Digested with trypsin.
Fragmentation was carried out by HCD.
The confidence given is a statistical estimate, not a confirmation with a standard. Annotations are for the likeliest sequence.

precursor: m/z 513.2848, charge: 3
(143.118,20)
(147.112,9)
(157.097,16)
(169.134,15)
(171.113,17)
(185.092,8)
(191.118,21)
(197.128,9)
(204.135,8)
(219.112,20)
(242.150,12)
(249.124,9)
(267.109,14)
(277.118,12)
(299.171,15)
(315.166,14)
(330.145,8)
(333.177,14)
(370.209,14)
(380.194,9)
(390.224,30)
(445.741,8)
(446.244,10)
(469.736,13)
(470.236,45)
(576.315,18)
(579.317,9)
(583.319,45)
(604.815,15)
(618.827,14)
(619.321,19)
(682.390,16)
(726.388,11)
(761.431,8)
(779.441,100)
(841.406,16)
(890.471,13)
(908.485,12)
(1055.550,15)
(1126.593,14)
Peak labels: 147.11 = y1 +K, 204.14 = y2 +G, 333.18 = y3 +E, 470.24 = y4 +H, 583.32 = y5 +L, 682.39 = y6 +V, 779.44 = y7 +P, 390.22 = y7++, 908.49 = y8 +E, 1055.55 = y9 +F, 1126.59 = y10 +A, 171.11 = b2 +LG, 315.17 = y3-H2O, 761.43 = y7-H2O, 890.47 = y8-H2O, 445.74 = y8-H2O++, 618.83 = y11-H2O++, 619.32 = y11-NH3++, 143.12 = a2, 169.13 = internal PV-CO, 191.12 = internal AF-CO, 197.13 = internal PV, 219.11 = internal AF, 242.15 = internal IQ, 249.12 = internal FE-CO, 267.11 = internal HE, 277.12 = internal FE, 299.17 = internal GIQ, 370.21 = internal GIQA, 380.19 = internal LHE, 576.32 = internal PVLHE
Plausible peptides:
#1 LGIQAFEPVLHEGK 99%
Backbone bonds with an ion: 11 of 13; Source protein: DNA-directed RNA polymerase subunit beta' (rpoC, Q6MJ10); Location: 432-445; Neutral mass: 1536.833 Da